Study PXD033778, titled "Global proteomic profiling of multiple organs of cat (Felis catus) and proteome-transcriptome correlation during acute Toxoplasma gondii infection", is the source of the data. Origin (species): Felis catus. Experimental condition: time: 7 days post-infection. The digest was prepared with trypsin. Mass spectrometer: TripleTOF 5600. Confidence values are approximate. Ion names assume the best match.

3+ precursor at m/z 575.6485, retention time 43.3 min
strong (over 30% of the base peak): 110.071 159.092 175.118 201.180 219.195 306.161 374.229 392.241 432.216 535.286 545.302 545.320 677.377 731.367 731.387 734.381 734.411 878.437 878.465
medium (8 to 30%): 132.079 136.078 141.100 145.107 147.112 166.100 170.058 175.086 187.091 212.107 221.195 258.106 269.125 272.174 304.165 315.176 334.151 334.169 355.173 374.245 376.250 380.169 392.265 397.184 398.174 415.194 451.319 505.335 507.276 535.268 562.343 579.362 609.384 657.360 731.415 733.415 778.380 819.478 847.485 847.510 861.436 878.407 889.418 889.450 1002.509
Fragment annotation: y1 (175.118), y2 (304.165), y3 (432.216), y4 (545.302), y5 (731.387), y6 (878.465), b1 (392.241), b2 (505.335), b3 (562.343), b4 (677.377), b5 (734.411), b6 (847.485), y3-NH3 (415.194), y6-NH3 (861.436), Imm-W (159.092)
Proposed peptide: (+304.21)-SLGDGIFWIQER
Certainty: firm, 99%
Modified residues: an iTRAQ 8-plex tag on the N-terminus
Molecular formula: C72[13C]7H121N20[15N]O22
Monoisotopic mass: 1723.9200 Da
Precursor error: +2.1 ppm
Explained intensity: 41%
Bonds covered: 11 of 11
Protein: Metallo-beta-lactamase domain-containing protein (MBLAC2, A0ABI7XUX9)
Position in protein: 11-22
Protein's organism: Felis catus
Observed mass: 1723.924 Da
Order taken from the database: none